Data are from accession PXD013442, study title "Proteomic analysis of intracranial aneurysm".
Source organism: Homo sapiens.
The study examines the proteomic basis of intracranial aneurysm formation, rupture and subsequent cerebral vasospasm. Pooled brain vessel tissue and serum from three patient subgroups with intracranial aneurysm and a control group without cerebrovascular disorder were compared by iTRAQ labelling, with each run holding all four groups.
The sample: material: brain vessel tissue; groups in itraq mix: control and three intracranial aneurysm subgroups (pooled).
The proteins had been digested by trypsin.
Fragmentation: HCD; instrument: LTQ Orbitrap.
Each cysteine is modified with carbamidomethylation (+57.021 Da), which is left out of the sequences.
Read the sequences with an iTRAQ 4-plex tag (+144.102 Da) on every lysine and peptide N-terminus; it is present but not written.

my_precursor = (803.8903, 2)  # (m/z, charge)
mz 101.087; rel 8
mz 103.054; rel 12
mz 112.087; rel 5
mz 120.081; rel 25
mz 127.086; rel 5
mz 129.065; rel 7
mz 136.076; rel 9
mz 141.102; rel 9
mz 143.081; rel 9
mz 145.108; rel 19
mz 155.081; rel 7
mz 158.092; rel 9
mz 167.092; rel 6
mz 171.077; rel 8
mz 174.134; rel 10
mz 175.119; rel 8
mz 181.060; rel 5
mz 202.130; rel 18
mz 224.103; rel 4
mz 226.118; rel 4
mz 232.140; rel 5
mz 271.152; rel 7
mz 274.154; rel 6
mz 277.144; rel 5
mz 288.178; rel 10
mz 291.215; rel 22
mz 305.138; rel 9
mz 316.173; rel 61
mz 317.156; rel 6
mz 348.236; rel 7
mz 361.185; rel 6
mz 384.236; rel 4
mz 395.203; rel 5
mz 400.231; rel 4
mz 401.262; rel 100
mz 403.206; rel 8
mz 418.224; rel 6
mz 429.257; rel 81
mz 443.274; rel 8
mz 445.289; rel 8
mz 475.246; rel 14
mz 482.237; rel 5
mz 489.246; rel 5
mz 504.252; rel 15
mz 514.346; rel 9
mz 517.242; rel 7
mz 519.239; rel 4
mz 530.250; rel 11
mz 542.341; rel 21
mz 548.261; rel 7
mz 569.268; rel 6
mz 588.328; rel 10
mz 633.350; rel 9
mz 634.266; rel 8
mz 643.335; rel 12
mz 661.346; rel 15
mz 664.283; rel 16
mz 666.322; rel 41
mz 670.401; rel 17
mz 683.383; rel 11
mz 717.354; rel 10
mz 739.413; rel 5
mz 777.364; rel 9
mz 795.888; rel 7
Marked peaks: 175.119 -> y1; 232.140 -> y2; 403.206 -> y4; 504.252 -> y5; 664.283 -> y6; 777.364 -> y7; 202.130 -> b1; 316.173 -> b2; 429.257 -> b3; 542.341 -> b4; 670.401 -> b5; 158.092 -> y1-NH3; 174.134 -> a1; 288.178 -> a2; 401.262 -> a3; 514.346 -> a4; 112.087 -> immonium R-NH3; 145.108 -> tag ion
Possible sequences:
  GNLLQCICTGNGR 0.90
PTMs: only the fixed ones; Theoretical neutral mass: 1605.7837 Da; Error: -11.0 ppm; Share of listed intensity explained: 51%; Bonds covered: 11 of 12; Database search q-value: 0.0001; Source protein: Fibronectin (FN1, P02751); Species: Homo sapiens; Observed mass: 1605.766 Da